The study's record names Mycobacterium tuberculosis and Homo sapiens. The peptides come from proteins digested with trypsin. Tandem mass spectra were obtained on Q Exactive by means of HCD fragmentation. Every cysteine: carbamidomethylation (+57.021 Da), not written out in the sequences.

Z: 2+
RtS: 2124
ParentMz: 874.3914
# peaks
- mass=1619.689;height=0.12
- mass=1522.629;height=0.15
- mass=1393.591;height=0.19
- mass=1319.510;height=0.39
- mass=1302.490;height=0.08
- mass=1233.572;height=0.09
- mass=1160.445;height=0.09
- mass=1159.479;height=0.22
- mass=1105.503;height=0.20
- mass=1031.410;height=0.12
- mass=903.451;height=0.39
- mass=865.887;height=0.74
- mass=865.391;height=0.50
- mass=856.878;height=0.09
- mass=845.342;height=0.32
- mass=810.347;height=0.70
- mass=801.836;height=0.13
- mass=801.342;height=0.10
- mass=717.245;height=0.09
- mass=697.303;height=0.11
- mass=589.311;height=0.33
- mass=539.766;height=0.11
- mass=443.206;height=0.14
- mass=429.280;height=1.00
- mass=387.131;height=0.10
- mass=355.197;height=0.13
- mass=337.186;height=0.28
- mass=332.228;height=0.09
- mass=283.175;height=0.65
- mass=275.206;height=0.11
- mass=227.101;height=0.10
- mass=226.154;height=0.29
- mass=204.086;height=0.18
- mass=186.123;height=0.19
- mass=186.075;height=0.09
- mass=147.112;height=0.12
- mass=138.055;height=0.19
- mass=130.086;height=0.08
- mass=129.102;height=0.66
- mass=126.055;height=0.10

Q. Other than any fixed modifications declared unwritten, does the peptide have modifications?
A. No, nothing to report.

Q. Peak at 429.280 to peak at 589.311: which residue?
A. With a residue mass of 160.031, cysteine (C) with carbamidomethylation matches the gap of 160.031.

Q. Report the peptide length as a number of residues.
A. 14 residues.

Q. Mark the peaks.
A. {"129.102": "y1-H2O+", "130.086": "y1-NH3+", "147.112": "y1+", "186.123": "internal GK", "226.154": "b2+", "227.101": "internal PE", "275.206": "y2+", "283.175": "internal PGK", "332.228": "y3+", "337.186": "b3-H2O+", "355.197": "b3+", "387.131": "internal PEC", "429.280": "y4+", "443.206": "internal CPGK", "589.311": "y5+", "697.303": "y11++", "717.245": "internal PECQSD", "801.342": "b13++", "801.836": "y13-NH3++", "810.347": "y13++", "845.342": "b7+", "865.391": "parent-H2O++", "865.887": "parent-NH3++", "903.451": "y7+", "1105.503": "y9+", "1159.479": "b9+", "1233.572": "y10+", "1302.490": "b10-NH3+", "1319.510": "b10+", "1393.591": "y11+", "1522.629": "y12+", "1619.689": "y13+"}

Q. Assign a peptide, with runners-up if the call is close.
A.
1. KPECQSDWQCPGKK	0.99

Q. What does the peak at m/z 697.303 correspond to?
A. Peak m/z 697.303 -> y11++: the last 11 residues (CQSDWQCPGKK), charge 2+.

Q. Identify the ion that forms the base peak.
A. m/z 429.280 = y4+; the last 4 residues (PGKK), charge 1+.

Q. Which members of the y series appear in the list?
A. y1, y2, y3, y4, y5, y7, y9, y10, y11, y12 and y13.

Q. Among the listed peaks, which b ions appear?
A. b2, b3, b7, b9, b10 and b13.